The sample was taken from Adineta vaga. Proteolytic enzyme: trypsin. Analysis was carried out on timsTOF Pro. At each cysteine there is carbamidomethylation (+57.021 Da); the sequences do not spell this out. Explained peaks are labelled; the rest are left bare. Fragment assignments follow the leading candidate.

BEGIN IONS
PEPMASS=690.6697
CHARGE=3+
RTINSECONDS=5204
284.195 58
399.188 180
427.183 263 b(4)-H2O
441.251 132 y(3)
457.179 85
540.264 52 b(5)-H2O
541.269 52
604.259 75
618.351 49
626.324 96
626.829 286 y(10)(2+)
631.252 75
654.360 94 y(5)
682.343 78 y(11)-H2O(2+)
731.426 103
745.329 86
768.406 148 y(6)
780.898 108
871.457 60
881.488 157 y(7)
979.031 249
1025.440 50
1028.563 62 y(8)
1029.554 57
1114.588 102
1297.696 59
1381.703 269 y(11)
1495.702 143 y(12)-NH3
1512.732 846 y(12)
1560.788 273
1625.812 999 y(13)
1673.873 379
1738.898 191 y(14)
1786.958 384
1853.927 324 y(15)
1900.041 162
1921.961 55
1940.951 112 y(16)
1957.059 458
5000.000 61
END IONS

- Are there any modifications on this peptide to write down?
  No, there is none to report.

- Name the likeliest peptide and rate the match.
  ESDLLMEHSFLNNVFFK (99%)